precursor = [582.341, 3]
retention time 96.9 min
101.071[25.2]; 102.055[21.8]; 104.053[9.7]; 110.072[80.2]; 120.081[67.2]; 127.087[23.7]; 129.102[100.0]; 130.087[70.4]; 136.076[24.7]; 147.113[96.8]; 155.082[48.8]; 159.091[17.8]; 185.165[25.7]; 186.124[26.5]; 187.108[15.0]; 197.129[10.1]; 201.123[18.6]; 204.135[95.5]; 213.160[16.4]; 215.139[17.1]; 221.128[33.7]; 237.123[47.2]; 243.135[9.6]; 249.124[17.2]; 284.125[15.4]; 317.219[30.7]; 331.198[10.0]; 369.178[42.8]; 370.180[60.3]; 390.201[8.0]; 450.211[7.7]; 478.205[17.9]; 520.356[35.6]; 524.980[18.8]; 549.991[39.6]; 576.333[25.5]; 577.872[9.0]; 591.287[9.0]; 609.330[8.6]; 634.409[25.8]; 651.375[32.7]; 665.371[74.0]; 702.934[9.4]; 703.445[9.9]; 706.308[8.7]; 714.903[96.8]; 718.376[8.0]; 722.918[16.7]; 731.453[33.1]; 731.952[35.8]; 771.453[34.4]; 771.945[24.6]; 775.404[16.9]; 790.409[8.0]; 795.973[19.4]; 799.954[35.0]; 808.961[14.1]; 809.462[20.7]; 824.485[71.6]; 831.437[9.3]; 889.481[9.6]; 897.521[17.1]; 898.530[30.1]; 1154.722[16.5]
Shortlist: {"PGEGHLDALLRGLVLGK": "99%"}
Explained intensity: 66%
Bonds covered: 11 of 16
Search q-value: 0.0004
Species: Mus musculus
Stretches of unproven order: A8-L13
Fragment ions: 129.102 y1-H2O, 147.113 y1, 714.903 b14++, 204.135 y2, 110.072 immonium H, 665.371 b13++, 824.485 y16++, 130.087 y1-NH3, 155.082 b2, 549.991 y16+++, 731.952 y14++ iso1, 520.356 y10++, 799.954 b16++, 771.453 b15++, 731.453 y14++, 317.219 y3, 186.124 y2-H2O, 634.409 y12++, 185.165 LV-CO internal, 576.333 prec-H2O+++, 127.087 a2, 102.055 immonium E, 795.973 y15++, 478.205 b5, 1154.722 y11, 213.160 LV internal, 284.125 b3, 187.108 y2-NH3, 702.934 y13++, 577.872 y11++, 591.287 b6, 706.308 b7, 450.211 a5

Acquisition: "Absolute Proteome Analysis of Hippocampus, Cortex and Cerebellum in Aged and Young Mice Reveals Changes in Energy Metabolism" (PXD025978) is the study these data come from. The sample was prepared from Mus musculus. Recorded for this sample: strain: C57BL/10J; extract: SDS lysate, MED FASP LysC and trypsin digest. Proteins were proteolysed with trypsin. The instrument was Q Exactive HF, and the fragmentation method was HCD.